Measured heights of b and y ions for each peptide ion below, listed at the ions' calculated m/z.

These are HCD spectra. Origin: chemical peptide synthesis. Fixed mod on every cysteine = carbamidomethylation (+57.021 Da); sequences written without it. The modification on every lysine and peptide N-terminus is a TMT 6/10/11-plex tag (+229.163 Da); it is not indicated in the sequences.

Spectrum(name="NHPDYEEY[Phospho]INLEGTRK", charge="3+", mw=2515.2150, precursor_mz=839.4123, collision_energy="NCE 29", ms2={
    481.272: (100, "b2"),
    1018.482: (74, "y14++"),
    345.727: (73, "y4++"),
    912.443: (70, "y12++"),
    344.213: (55, "b1"),
    693.352: (51, "b4"),
    679.269: (32, "b8++"),
    376.276: (21, "y1"),
    830.911: (21, "y11++"),
    766.390: (19, "y10++"),
    969.956: (18, "y13++"),
    557.754: (17, "b7++"),
    792.832: (16, "b10++"),
    410.248: (13, "y5++"),
    523.811: (13, "y7++"),
    701.868: (13, "y9++"),
    1087.012: (13, "y15++"),
    466.790: (12, "y6++"),
    690.446: (12, "y4"),
    735.811: (8, "b9++"),
    580.353: (6, "y8++"),
    1046.616: (6, "y7"),
    493.232: (5, "b6++"),
    317.216: (4, "y3++"),
    819.489: (4, "y5"),
    856.415: (4, "b5"),
    985.458: (4, "b6"),
    1114.500: (4, "b7"),
    347.180: (3, "b4++"),
    1070.981: (3, "b15++"),
    266.692: (2, "y2++")
})

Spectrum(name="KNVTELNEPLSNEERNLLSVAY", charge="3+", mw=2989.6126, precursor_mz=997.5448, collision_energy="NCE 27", ms2={
    693.903: (100, "b8++"),
    253.118: (27, "y2"),
    629.382: (24, "b7++"),
    1276.708: (21, "b18++"),
    572.361: (20, "b6++"),
    515.818: (16, "b5++"),
    798.972: (16, "b10++"),
    1320.224: (13, "b19++"),
    182.081: (12, "y1"),
    1386.799: (10, "b8"),
    742.430: (9, "b9++"),
    842.488: (9, "b11++"),
    1220.166: (9, "b17++"),
    1604.828: (9, "y14"),
    1369.758: (6, "b20++"),
    352.187: (5, "y3"),
    439.219: (5, "y4"),
    451.297: (5, "b4++"),
    802.918: (5, "y14++"),
    899.509: (5, "b12++"),
    964.030: (5, "b13++"),
    400.773: (4, "b3++"),
    1030.630: (4, "b5"),
    1064.573: (4, "y9"),
    1307.659: (4, "y11"),
    1394.691: (4, "y12"),
    552.303: (2, "y5"),
    935.531: (2, "y8"),
    1028.552: (2, "b14++"),
    1106.602: (2, "b15++"),
    1143.714: (2, "b6"),
    1163.624: (2, "b16++"),
    1257.757: (2, "b7"),
    1405.277: (2, "b21++"),
    1193.616: (1, "y10")
})

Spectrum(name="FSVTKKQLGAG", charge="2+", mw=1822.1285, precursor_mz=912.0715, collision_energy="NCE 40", ms2={
    464.271: (100, "b2"),
    377.239: (86, "b1"),
    753.984: (85, "b7++"),
    689.955: (60, "b6++"),
    802.498: (38, "y6"),
    1021.645: (37, "b5"),
    664.387: (34, "b4"),
    563.339: (31, "b3"),
    839.037: (26, "b9++"),
    810.526: (24, "b8++"),
    1260.804: (22, "y8"),
    1446.904: (20, "y10"),
    1159.756: (17, "y7"),
    723.956: (15, "y10++"),
    630.906: (10, "y8++"),
    680.440: (9, "y9++")
})

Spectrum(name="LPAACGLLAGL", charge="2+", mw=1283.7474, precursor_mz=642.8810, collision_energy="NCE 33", ms2={
    799.433: (100, "b6"),
    912.517: (72, "b7"),
    189.123: (14, "y2"),
    582.381: (14, "b4"),
    1025.602: (13, "b8"),
    260.160: (10, "y3"),
    742.412: (10, "b5"),
    343.254: (9, "b1"),
    132.102: (8, "y1"),
    511.344: (7, "b3"),
    373.245: (5, "y4"),
    1096.639: (2, "b9"),
    1153.660: (2, "b10")
})

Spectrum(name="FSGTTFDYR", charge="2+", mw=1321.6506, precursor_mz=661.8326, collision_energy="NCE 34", ms2={
    338.182: (100, "y2"),
    985.483: (49, "b7"),
    175.119: (7, "y1"),
    377.239: (6, "b1"),
    723.387: (5, "b5"),
    622.340: (4, "b4"),
    464.271: (3, "b2"),
    870.456: (3, "b6"),
    946.427: (3, "y8"),
    521.292: (2, "b3"),
    1148.546: (2, "b8"),
    859.394: (1, "y7")
})

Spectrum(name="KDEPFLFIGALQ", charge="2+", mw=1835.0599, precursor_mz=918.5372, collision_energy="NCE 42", ms2={
    594.855: (100, "b6++"),
    147.076: (41, "y1"),
    668.389: (39, "b7++"),
    702.455: (28, "b2"),
    260.160: (17, "y2"),
    1075.619: (13, "b5"),
    831.498: (12, "b3"),
    587.428: (9, "b1"),
    1188.703: (9, "b6"),
    753.442: (5, "b9++"),
    724.931: (4, "b8++"),
    1335.771: (4, "b7"),
    928.550: (1, "b4")
})

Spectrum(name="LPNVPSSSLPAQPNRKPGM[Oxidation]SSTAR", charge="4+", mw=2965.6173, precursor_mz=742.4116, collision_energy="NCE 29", ms2={
    653.418: (100, "b4"),
    921.994: (69, "y15++"),
    554.350: (65, "b3"),
    343.254: (55, "b1"),
    1157.610: (31, "y20++"),
    772.076: (29, "y20+++"),
    614.998: (27, "y15+++"),
    1011.567: (18, "b8"),
    875.464: (12, "y23+++"),
    1124.651: (12, "b9"),
    175.119: (10, "y1"),
    1109.084: (10, "y19++"),
    773.920: (8, "y12++"),
    1065.568: (8, "y18++"),
    873.468: (6, "y14++"),
    1022.052: (6, "y17++"),
    434.236: (4, "y4"),
    837.503: (4, "b6"),
    924.535: (4, "b7"),
    978.536: (4, "y16++"),
    652.693: (2, "y16+++"),
    837.949: (2, "y13++")
})

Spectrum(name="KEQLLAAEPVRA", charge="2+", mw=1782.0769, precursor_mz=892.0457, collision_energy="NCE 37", ms2={
    442.277: (100, "y4"),
    571.371: (48, "b6++"),
    671.411: (45, "b8++"),
    587.428: (42, "b1"),
    606.889: (35, "b7++"),
    716.471: (26, "b2"),
    957.613: (26, "b4"),
    1341.814: (26, "b8"),
    844.529: (24, "b3"),
    1070.697: (24, "b5"),
    1141.734: (24, "b6"),
    1212.772: (22, "b7"),
    1067.621: (20, "y10"),
    1196.663: (16, "y11"),
    713.394: (12, "y7"),
    719.937: (12, "b9++"),
    826.478: (11, "y8"),
    847.522: (10, "b11++"),
    939.562: (10, "y9"),
    642.357: (8, "y6"),
    246.156: (6, "y2"),
    769.471: (5, "b10++")
})

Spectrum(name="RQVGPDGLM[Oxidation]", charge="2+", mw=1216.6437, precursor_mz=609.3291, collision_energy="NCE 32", ms2={
    441.753: (100, "b6++"),
    526.806: (21, "b8++"),
    470.264: (15, "b7++"),
    166.053: (11, "y1"),
    882.500: (6, "b6"),
    939.521: (6, "b7"),
    1052.605: (5, "b8"),
    613.398: (4, "b3"),
    605.260: (3, "y6"),
    670.420: (3, "b4"),
    279.137: (2, "y2"),
    384.240: (2, "b5++"),
    386.271: (2, "b1"),
    335.714: (1, "b4++"),
    336.159: (1, "y3"),
    514.330: (1, "b2"),
    548.238: (1, "y5")
})

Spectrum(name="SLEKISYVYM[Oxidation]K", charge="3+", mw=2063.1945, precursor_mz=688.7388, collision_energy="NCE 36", ms2={
    689.921: (100, "b8++"),
    640.387: (94, "b7++"),
    558.855: (79, "b6++"),
    458.797: (48, "b4++"),
    515.339: (47, "b5++"),
    771.453: (43, "b9++"),
    376.276: (42, "y1"),
    317.202: (19, "b1"),
    686.374: (19, "y3"),
    430.286: (12, "b2"),
    1378.835: (11, "b8"),
    1035.538: (10, "y6"),
    785.443: (9, "y4"),
    916.587: (9, "b4"),
    1279.766: (9, "b7"),
    523.311: (8, "y2"),
    1688.933: (8, "b10"),
    948.506: (7, "y5"),
    1116.703: (7, "b6"),
    1029.671: (6, "b5"),
    844.970: (5, "b10++"),
    1541.898: (5, "b9"),
    1148.622: (4, "y7"),
    753.444: (3, "y8++"),
    343.691: (2, "y3++"),
    817.965: (2, "y9++")
})